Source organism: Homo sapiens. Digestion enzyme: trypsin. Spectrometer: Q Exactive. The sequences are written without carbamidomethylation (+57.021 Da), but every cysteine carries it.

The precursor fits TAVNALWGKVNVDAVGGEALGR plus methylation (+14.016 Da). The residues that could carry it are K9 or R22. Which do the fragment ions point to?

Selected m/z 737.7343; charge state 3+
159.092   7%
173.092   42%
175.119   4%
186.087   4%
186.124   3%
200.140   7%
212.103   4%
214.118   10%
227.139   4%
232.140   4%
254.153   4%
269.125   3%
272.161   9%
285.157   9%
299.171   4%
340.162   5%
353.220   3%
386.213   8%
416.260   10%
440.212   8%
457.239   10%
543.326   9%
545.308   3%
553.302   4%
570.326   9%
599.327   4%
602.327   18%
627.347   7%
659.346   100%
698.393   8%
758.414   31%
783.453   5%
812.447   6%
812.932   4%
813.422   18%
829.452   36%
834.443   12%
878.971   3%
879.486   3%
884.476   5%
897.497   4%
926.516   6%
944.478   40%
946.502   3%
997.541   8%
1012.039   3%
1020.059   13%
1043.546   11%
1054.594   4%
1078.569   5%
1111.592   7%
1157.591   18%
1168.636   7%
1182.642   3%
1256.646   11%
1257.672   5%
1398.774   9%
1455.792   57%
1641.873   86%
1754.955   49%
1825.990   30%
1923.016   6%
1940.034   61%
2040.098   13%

Result: site K9, TAVNALWGK(me)VNVDAVGGEALGR. Looking at y7 at 659.346, y9 at 829.452 and y10 at 944.478, the match is with K9, not with R22.

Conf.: good
Identified fragments: imm. W 159.092 | b2 173.092 | y1 175.119 | int(NA) 186.087 | int(VN-CO) 186.124 | int(GK(me)) 200.140 | int(VN) 214.118 | y2 232.140 | b3-H2O 254.153 | b3 272.161 | int(AVN) 285.157 | int(NAL) 299.171 | y4 416.260 | b5-NH3 440.212 | b5 457.239 | y5 545.308 | b6-NH3 553.302 | b6 570.326 | y6 602.327 | y7 659.346 | y8 758.414 | y16-NH3²⁺ 812.932 | b8 813.422 | y9 829.452 | y10 944.478 | y20²⁺ 1020.059 | y11 1043.546 | b10 1054.594 | y12 1157.591 | b11 1168.636 | y13 1256.646 | y14 1398.774 | y15 1455.792 | y16 1641.873 | y17 1754.955 | y18 1825.990 | y19-NH3 1923.016 | y19 1940.034